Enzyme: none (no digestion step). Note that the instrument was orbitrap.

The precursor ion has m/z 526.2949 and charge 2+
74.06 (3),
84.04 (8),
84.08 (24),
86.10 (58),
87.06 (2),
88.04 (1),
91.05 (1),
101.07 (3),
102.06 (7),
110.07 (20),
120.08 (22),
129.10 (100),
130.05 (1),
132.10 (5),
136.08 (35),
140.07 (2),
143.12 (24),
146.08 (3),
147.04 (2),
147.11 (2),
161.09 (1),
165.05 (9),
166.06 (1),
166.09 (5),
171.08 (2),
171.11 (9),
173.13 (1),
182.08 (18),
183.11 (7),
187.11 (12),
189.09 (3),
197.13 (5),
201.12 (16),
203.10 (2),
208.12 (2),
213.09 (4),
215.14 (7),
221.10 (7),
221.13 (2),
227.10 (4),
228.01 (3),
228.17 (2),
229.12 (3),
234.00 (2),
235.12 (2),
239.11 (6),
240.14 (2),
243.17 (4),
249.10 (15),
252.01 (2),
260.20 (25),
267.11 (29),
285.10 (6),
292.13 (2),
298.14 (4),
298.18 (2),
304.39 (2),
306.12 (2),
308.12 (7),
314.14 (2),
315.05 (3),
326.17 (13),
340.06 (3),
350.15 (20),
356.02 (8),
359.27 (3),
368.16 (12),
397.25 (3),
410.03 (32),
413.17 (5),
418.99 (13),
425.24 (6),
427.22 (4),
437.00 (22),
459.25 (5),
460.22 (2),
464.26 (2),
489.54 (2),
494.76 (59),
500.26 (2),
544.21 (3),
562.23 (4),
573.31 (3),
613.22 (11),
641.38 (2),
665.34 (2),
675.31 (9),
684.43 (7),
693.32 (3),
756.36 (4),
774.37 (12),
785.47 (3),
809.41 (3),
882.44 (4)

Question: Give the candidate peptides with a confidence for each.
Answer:
1) EHTPDIVKL - 0.99

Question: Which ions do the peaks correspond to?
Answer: {"imm T": 74.06, "imm E-H2O": 84.04, "imm K-NH3": 84.08, "imm L/I": 86.10, "imm D": 88.04, "a1": 102.06, "imm H": 110.07, "y1": 132.10, "a2": 239.11, "y2-NH3": 243.17, "b2-H2O": 249.10, "y2": 260.20, "b2": 267.11, "int(TPD)": 314.14, "int(PDI)": 326.17, "b3-H2O": 350.15, "y3": 359.27, "b3": 368.16, "int(PDIV)": 425.24, "int(TPDI)": 427.22, "b5-H2O": 562.23, "b6-H2O": 675.31, "y6": 684.43, "b6": 693.32, "b7-H2O": 774.37, "y7": 785.47}